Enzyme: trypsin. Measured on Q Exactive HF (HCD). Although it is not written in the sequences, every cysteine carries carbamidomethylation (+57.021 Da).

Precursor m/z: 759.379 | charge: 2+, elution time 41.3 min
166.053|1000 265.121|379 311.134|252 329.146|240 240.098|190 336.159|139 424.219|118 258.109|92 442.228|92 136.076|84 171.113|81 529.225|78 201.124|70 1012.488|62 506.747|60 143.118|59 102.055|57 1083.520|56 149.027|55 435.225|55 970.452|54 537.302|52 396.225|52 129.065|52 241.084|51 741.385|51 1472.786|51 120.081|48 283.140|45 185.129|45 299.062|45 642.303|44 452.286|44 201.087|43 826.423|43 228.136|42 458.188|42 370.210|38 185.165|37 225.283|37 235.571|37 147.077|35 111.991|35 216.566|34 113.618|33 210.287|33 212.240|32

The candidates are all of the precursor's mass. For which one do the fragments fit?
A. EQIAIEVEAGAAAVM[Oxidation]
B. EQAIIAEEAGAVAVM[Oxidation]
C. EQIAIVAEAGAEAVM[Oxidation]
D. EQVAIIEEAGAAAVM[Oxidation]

The answer is EQAIIAEEAGAVAVM[Oxidation], option B. Series b and y, matched ions: 5 for A, 9 for B, 5 for C and 4 for D.

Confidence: firm
Peak labels:
a1	102.06
internal AG	129.07
internal AV-CO	143.12
y1	166.05
internal AV	171.11
internal AI	185.13
internal AE	201.09
y2-CH4SO	201.12
internal GAV	228.14
b2-H2O	240.10
b2-NH3	241.08
b2	258.11
y2	265.12
b3-H2O	311.13
b3	329.15
y3	336.16
b4-H2O	424.22
y4	435.23
b4	442.23
b5-H2O	537.30
b10	1012.49
b11	1083.52